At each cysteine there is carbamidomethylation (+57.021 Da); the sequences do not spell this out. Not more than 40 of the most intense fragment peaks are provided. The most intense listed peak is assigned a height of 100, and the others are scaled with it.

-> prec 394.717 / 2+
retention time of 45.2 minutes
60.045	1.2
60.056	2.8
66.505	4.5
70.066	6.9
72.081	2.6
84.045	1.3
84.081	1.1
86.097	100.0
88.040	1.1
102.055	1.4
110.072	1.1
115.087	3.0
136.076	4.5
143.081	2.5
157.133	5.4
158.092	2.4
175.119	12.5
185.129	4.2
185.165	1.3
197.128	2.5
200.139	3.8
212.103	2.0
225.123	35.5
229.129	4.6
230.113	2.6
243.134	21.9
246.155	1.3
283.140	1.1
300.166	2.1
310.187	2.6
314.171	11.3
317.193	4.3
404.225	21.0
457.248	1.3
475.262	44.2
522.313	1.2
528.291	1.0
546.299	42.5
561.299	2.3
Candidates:
  ELASAAAR: 0.98
Mods: none
Theoretical neutral mass: 787.4188 Da
Share of listed intensity explained: 84%
Cleavages seen: 5 of 7
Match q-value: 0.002
From protein: Cyclin-dependent kinase 4 inhibitor C (Cdkn2c, Q60772)
Cleavage: one end was not made by the enzyme
Fragment matches:
Imm-L/I	86.097
y(5)	475.262
y(6)	546.299
b(2)-H2O	225.123
b(2)	243.134
y(1)	175.119
b(3)	314.171
int LA-CO	157.133
y(2)-NH3	229.129
y(3)	317.193
int LA	185.129
int AA-CO	115.087
int ASA	230.113
int AA	143.081
y(1)-NH3	158.092
y(3)-NH3	300.166
int ASA-H2O	212.103
a(1)	102.055
y(5)-H2O	457.248
y(2)	246.155
Imm-E-H2O	84.045
Imm-S	60.045
y(6)-H2O	528.291

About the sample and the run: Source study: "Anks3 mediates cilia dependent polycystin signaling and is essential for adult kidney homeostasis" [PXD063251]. This one is from Mus musculus. Conditions of this sample: strain: Pkd1 flox/flox; Pax8rtTA; TetOCre; material: primary kidney cell culture; extract: anti-Anks3 immunoprecipitate, 75 kDa gel band. Proteins were digested with trypsin. Which instrument? Q Exactive Plus.